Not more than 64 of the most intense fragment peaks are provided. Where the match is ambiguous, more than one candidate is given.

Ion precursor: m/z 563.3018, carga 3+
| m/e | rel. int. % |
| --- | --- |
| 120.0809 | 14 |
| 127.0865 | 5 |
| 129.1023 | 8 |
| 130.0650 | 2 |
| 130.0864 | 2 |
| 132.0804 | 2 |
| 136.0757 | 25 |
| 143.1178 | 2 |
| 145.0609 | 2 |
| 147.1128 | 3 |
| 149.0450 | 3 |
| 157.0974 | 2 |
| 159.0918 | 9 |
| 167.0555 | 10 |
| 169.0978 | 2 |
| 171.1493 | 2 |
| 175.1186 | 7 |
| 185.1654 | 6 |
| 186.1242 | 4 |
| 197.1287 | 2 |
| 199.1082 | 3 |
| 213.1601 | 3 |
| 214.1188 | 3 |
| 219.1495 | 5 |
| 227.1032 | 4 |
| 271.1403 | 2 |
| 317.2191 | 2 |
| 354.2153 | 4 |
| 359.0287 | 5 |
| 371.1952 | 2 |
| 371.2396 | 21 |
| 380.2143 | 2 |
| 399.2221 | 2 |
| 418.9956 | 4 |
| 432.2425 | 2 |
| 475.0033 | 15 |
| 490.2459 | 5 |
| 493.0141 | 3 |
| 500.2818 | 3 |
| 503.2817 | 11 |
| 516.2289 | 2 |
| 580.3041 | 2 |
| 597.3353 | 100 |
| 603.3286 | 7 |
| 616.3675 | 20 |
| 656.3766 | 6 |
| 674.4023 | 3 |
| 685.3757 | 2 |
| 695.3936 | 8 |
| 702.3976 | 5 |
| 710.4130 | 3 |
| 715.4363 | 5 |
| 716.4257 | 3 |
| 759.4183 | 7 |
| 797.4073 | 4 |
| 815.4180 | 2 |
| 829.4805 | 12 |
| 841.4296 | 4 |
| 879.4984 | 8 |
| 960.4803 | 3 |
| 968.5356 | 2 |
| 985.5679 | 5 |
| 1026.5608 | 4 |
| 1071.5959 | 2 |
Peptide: LVE[Carbamidomethyl]TLDSYIPEPVR (confidence 0.45); or [Carbamidomethyl]-LVETLDSYIPEPVR (confidence 0.25)
Neutral mass: 1686.884 Da
Assigned peaks under the best match: 597.3353 is y5 | 136.0757 is imm(Y) | 371.2396 is y3 | 175.1186 is y1 | 185.1654 is a2 | 354.2153 is y3-NH3 | 227.1032 is internal PE | 186.1242 is y3++ | 797.4073 is b7-H2O | 199.1082 is internal PE-CO | 500.2818 is y4 | 710.4130 is y6 | 960.4803 is b8-H2O | 213.1601 is b2 | 580.3041 is y5-NH3 | 197.1287 is internal PV | 516.2289 is internal E[Carbamidomethyl]TLD | 815.4180 is b7 | 399.2221 is b3

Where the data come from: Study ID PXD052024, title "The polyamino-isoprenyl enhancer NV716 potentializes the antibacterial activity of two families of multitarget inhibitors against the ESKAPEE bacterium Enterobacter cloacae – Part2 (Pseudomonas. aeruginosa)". The sample comes from Pseudomonas aeruginosa BWHPSA046. Sample details: strain: PAO1; material: total cell lysate; extract: streptavidin enrichment of desthiobiotin-clicked proteins. For digestion, trypsin was used. Note that the instrument was Q Exactive Plus. These are deconvoluted peaks, so an ion of higher charge, the precursor included, can appear at its 1+ m/z.